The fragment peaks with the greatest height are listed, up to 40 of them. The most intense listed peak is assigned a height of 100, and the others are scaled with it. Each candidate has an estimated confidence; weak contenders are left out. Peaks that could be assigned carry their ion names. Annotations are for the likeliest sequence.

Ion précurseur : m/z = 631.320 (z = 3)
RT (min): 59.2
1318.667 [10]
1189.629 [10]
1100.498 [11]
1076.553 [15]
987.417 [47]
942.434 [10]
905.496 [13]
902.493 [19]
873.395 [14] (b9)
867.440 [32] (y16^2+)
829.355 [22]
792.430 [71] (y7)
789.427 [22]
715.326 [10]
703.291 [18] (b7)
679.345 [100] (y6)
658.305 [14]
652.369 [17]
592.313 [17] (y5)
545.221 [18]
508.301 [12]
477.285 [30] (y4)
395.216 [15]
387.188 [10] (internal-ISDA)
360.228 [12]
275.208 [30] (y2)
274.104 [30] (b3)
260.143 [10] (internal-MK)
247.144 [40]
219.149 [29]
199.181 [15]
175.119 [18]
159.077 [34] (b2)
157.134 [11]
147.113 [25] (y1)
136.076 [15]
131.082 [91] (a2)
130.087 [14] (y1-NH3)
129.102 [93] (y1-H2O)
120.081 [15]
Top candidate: SAN[+0.9840]GDKEIGNIISDAMKK [almost certain, 99%]
PTMs: deamidation on N3
Molecular formula: C78H134N22O30S
Monoisotopic mass: 1890.9357 Da
Cleavages seen: 10 of 17
From protein: 60 kDa heat shock protein, mitochondrial (HSPD1, P10809)

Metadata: The sample under study is from Homo sapiens. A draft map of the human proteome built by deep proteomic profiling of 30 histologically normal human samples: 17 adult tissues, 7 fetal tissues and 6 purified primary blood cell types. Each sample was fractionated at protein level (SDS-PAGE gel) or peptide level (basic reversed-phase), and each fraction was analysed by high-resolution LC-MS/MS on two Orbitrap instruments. Recorded for this sample: clinical group: histologically normal; time: fetal; material: liver; extract: basic reversed-phase peptide fractionation; method: basic reversed-phase fractionation, LTQ Orbitrap Elite; fraction: 05. The fragments were produced by HCD.